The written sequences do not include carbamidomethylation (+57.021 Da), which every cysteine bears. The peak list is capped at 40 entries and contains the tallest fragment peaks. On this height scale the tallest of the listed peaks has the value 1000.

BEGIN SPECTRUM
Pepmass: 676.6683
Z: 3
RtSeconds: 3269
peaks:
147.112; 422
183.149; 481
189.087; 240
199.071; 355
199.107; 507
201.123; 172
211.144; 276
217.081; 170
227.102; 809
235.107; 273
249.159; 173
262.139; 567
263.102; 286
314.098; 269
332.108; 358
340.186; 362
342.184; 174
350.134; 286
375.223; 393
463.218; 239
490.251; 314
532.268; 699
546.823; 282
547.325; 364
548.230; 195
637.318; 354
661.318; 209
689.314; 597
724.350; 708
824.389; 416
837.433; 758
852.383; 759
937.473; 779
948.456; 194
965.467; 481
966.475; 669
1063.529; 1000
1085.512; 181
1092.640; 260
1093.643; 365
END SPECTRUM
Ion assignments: y1 +K 147.112; y2 +D 262.139; y3 +I 375.223; y4 +D 490.251; y5 +F 637.318; y6 +S 724.350; y7 +L 837.433; y8 +E 966.475; y9 +P 1063.529; y9^2 532.268; b7 689.314; b8 +Y 852.383; b9 +L 965.467; a8 824.389; a9 937.473; internal-LP-CO 183.149; internal-PE-CO 199.107; internal-LS 201.123; internal-LP 211.144; internal-PE 227.102; internal-SF 235.107; internal-FD 263.102; internal-LPE 340.186; internal-SFD 350.134; internal-LSFD 463.218
Leading candidate: GNGPDLIYLPELSFDIDK with a sodium ion in place of a proton (+21.982 Da) (unlocalised)
Estimated confidence: 0.90
Other possibilities: none
Protein: Pyrophosphate--fructose 6-phosphate 1-phosphotransferase (pfp, A3DCA6)
Position in protein: 207-224
Precursor neutral mass: 2026.983 Da

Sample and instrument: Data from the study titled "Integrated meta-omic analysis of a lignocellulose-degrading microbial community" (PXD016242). Cleaved with trypsin. The instrument in this experiment was Q Exactive; ions were fragmented by HCD.